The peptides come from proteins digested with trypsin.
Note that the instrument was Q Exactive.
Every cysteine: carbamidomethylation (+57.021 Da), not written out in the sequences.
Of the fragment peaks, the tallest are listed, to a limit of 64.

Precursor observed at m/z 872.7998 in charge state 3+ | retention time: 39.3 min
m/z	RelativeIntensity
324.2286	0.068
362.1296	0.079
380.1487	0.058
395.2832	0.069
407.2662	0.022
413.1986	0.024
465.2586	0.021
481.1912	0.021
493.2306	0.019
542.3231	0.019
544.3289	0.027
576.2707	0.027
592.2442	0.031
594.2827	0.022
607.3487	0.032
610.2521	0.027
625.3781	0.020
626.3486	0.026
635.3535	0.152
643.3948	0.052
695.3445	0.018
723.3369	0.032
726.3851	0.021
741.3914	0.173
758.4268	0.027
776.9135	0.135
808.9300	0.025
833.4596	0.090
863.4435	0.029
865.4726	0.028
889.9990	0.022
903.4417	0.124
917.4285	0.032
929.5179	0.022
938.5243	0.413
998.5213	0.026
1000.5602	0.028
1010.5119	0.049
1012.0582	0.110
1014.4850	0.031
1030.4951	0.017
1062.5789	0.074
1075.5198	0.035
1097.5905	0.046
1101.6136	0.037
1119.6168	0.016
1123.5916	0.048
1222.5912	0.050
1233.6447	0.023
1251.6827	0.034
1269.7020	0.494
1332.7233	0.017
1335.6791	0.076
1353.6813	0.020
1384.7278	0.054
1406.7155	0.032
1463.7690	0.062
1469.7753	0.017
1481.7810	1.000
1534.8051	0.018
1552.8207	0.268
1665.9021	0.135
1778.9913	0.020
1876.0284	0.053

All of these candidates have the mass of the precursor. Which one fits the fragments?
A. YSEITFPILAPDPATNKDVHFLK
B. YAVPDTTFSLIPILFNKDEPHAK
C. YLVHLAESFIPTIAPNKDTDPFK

Option A, YSEITFPILAPDPATNKDVHFLK. b and y ion matches: 24 for A, 0 for B and 0 for C.

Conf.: confident
Marked peaks: 1481.7810 -> y13, 1269.7020 -> y11, 938.5243 -> y17²⁺, 1552.8207 -> y14, 741.3914 -> y13²⁺, 635.3535 -> y11²⁺, 776.9135 -> y14²⁺, 1665.9021 -> y15, 1012.0582 -> y18²⁺, 833.4596 -> y15²⁺, 1062.5789 -> y19²⁺, 324.2286 -> internal PIL, 1463.7690 -> y13-H2O, 380.1487 -> b3, 1384.7278 -> y12, 1876.0284 -> y17, 643.3948 -> y5, 1101.6136 -> y9, 1251.6827 -> y11-H2O, 723.3369 -> b6-H2O, 607.3487 -> internal PILAPD, 1000.5602 -> y8, 576.2707 -> b5-H2O, 758.4268 -> y6, 544.3289 -> y4, 626.3486 -> y11-H2O²⁺, 407.2662 -> y3, 889.9990 -> y16²⁺, 929.5179 -> y17-H2O²⁺, 594.2827 -> b5, 1778.9913 -> y16, 493.2306 -> b4, 1534.8051 -> y14-H2O